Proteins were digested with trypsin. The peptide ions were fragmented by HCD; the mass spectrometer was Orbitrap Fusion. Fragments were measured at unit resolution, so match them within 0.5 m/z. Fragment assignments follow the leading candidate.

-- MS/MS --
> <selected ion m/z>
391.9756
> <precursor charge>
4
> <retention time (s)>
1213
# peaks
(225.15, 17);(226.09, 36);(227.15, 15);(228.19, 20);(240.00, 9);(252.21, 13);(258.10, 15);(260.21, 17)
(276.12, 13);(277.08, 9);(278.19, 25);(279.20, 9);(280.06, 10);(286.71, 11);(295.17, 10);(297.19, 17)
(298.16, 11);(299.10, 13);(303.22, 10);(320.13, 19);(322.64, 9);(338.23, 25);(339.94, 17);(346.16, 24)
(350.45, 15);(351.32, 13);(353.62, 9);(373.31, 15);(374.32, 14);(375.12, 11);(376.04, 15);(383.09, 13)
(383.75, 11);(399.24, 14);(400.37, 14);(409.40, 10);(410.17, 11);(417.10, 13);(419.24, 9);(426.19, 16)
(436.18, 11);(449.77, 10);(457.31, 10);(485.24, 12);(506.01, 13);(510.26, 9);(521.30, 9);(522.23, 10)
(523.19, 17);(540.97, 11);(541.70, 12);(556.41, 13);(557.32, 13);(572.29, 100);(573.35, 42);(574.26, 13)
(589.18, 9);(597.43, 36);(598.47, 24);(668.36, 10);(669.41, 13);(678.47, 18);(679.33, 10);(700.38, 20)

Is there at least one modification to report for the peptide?
No modification to report.

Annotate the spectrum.
346.16 is y3 +AQK; 572.29 is y5 +PE; 700.38 is y6 +K; 400.37 is y7^2 +V; 449.77 is y8^2 +V; 485.24 is y9^2 +A; 383.75 is b7^2; 226.09 is b2-NH3; 573.35 is y5 isotope

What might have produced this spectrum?
1. NQKPQAVVKPEAQK | near certain

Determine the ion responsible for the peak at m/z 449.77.
The signal at m/z 449.77 is annotated y8^2: the last 8 residues (VVKPEAQK), charge 2+.

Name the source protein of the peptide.
PTI1-like tyrosine-protein kinase 2 (PTI12, O49339), residues 36 to 49; it is shared, with other genes numbering 1.